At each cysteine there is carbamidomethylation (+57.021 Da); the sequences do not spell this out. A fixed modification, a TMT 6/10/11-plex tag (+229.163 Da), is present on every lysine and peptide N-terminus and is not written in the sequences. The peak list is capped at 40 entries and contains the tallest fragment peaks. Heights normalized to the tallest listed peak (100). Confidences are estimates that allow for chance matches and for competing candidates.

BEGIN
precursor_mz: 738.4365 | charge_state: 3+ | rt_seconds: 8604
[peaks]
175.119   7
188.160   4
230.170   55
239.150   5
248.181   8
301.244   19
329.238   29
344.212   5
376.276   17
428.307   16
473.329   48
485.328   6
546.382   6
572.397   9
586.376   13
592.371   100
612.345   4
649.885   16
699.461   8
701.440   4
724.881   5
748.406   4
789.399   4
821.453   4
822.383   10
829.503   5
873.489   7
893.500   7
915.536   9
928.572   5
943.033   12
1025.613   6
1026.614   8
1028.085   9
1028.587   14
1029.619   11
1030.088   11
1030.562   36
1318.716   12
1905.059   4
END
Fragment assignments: y8++ at 592.371, tag ion at 230.170, y2 at 473.329, b8 at 1030.562, b1 at 329.238, a1 at 301.244, y1 at 376.276, b2 at 428.307, y9++ at 649.885, b4 at 586.376, y15++ at 943.033, b7 at 915.536, y3 at 572.397, b5 at 699.461, y14++ at 893.500, b3 at 485.328, y6 at 928.572, y5 at 829.503, y4 at 701.440, b13++ at 821.453
Likeliest peptide: VVGTITDDVRVQEVPK
ID confidence: firm, 99%
Monoisotopic mass: 2212.2833 Da
Share of listed intensity explained: 74%
Species: Homo sapiens
Measured neutral mass: 2212.288 Da
Specificity: one end was not made by the enzyme
Order not shown by the fragments: T6-D7, V9-R10

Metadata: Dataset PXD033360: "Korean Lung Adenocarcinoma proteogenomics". Taxon: Homo sapiens. Experimental condition: material: lung tissue; clinical group: never-smoker lung adenocarcinoma without EGFR or ALK alteration; extract: tryptic peptides, high-pH reversed-phase fraction, global proteome; fraction: 17. The enzyme used for digestion was trypsin. Instrument: Q Exactive, HCD.